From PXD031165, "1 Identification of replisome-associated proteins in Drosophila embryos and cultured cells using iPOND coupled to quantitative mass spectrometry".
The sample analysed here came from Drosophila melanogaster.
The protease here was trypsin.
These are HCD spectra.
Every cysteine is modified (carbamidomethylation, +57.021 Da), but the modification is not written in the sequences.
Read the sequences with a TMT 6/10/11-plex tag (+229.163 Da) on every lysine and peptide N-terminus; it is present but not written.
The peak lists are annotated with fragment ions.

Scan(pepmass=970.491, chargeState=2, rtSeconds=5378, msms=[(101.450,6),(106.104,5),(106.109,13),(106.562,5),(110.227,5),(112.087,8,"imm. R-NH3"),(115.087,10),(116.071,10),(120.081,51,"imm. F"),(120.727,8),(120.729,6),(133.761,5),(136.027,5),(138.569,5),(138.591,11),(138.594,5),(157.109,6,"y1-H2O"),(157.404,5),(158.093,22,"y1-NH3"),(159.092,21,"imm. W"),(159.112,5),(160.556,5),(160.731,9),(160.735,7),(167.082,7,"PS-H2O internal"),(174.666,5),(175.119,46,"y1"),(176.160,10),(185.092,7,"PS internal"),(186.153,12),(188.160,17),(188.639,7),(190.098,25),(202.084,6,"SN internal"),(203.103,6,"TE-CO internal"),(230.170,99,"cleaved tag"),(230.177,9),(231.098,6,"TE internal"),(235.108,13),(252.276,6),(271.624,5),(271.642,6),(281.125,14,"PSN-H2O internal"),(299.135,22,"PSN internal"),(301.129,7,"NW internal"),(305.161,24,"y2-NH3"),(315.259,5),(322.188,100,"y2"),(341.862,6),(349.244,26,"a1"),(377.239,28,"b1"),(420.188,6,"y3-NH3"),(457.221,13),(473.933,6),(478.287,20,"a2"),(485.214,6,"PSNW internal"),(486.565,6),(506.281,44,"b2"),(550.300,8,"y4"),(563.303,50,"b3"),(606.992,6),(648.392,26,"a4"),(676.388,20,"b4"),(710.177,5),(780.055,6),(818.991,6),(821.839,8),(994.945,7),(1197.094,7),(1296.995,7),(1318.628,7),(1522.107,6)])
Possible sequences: {"FEGLPSNWTELDFR": 0.99}
Mods: only the fixed ones
Elemental formula: C87[13C]4H131N20[15N]O26
Share of listed intensity explained: 66%
Backbone bonds with an ion: 7 of 13
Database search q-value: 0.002
Measured neutral mass: 1938.967 Da